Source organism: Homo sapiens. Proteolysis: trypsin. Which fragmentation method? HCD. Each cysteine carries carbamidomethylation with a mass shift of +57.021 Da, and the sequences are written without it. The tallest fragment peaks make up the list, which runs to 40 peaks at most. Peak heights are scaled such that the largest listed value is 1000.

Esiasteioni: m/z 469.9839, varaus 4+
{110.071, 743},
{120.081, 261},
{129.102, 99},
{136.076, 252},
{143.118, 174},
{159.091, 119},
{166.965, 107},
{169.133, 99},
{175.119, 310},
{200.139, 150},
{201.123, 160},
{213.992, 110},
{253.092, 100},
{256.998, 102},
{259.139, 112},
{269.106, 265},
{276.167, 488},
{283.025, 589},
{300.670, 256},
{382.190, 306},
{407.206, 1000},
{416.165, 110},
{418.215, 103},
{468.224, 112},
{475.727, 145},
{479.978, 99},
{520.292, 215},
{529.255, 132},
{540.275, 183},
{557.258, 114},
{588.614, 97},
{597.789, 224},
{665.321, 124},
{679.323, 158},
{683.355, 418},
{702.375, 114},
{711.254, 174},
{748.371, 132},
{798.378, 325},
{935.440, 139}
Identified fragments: y3 407.206, immonium H 110.071, y2 276.167, y5 683.355, y6 798.378, y1 175.119, b3 382.190, MH internal 269.106, immonium F 120.081, immonium Y 136.076, b10^2 597.789, y4 520.292, b9^2 540.275, SL internal 201.123, b11^2 679.323, y7 935.440, b4 529.255, y12^2 748.371, y2-NH3 259.139, y7^2 468.224, HN[Deamidated] internal 253.092, y14^3 588.614
Match: LMHFVNSLHN[Deamidated]YIMTR (99%)
PTMs: deamidation on N10 | Formula: C84H129N23O22S2 | Calculated mass: 1875.9124 Da